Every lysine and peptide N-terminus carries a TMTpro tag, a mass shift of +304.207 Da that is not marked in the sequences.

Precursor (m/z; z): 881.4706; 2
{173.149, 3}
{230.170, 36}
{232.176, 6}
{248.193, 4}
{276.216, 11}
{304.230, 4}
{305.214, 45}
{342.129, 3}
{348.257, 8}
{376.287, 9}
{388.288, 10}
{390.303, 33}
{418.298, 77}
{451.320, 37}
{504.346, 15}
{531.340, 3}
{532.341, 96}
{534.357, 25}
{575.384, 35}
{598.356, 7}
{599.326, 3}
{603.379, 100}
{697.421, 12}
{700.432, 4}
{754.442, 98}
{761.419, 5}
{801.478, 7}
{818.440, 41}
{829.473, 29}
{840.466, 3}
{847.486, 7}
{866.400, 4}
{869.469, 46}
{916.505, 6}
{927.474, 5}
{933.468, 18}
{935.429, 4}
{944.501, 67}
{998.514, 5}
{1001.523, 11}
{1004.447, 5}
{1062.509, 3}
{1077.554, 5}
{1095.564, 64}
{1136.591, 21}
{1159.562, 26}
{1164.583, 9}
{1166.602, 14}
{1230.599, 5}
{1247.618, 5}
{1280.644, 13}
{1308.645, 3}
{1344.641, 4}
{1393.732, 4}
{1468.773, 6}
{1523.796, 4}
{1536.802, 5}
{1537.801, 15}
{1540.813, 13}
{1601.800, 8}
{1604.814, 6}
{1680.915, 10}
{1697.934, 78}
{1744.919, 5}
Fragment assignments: {"451.320": "y1 +K", "598.356": "y2 +M[Oxidation]", "761.419": "y3 +Y", "818.440": "y4 +G", "933.468": "y5 +N[Deamidated]", "1062.509": "y6 +E", "1159.562": "y7 +P", "1230.599": "y8 +A", "1344.641": "y9 +N", "418.298": "b1 +L", "532.341": "b2 +N", "603.379": "b3 +A", "700.432": "b4 +P", "829.473": "b5 +E", "944.501": "b6 +N[Deamidated]", "1001.523": "b7 +G", "1164.583": "b8 +Y", "534.357": "y2-CH4SO", "697.421": "y3-CH4SO", "754.442": "y4-CH4SO", "869.469": "y5-CH4SO", "998.514": "y6-CH4SO", "1095.564": "y7-CH4SO", "1166.602": "y8-CH4SO", "1280.644": "y9-CH4SO", "927.474": "b6-NH3", "1247.618": "b9-CH4SO", "390.303": "a1", "504.346": "a2", "575.384": "a3", "801.478": "a5", "916.505": "a6", "1136.591": "a8", "342.129": "PEN[Deamidated] internal", "305.214": "whole tag"}
Putative peptide: LNAPEN[Deamidated]GYM[Oxidation]K - high, 99%
Mods: deamidation on N6 and oxidation on M9 | Molecular formula: C65[13C]14H126N14[15N]4O24S | Calculated mass: 1760.9264 Da | Error: +0.1 ppm | Backbone bonds with an ion: 9 of 9 | Stretches of unproven order: none

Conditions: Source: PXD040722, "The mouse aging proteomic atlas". The sample analysed here came from Mus musculus. Recorded for this sample: strain: C57BL/6J; genotype: wild type; mixed in run: ages 6, 15, 24 and 30 months. The protease here was trypsin. MS instrument: Orbitrap Fusion Lumos.